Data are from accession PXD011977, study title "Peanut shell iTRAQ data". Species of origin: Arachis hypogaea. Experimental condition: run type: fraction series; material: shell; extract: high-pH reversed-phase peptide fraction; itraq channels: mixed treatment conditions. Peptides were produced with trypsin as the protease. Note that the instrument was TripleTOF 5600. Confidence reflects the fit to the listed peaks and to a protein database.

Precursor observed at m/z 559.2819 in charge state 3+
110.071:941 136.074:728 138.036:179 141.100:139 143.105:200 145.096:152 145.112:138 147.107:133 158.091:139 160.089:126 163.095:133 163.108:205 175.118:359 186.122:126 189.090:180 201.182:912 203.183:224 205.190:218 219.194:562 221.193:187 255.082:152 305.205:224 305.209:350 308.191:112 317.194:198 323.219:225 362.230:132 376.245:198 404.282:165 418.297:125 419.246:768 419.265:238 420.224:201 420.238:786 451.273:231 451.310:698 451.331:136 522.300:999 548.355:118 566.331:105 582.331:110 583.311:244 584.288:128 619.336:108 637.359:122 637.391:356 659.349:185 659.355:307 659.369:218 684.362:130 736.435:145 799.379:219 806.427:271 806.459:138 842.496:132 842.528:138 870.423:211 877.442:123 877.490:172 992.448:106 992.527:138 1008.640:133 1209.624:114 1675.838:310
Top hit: [+304.2054]-N[+0.9840]YTN[+0.9840]AFHALYR - secure
Formula: C70[13C]7H110N19[15N]O22
Calculated monoisotopic mass: 1674.8309 Da
Precursor error: -4.2 ppm
Share of listed intensity explained: 36%
Precursor neutral mass: 1674.824 Da
Order not fixed by the main ion series: L9-Y10
Fragment ions:
110.071,H immonium
136.074,Y immonium
158.091,y1-NH3
175.118,y1
420.238,b1
451.273,y3
522.300,y4
583.311,b2
659.369,y5
684.362,b3
799.379,b4
806.427,y6
870.423,b5
877.490,y7
1675.838,p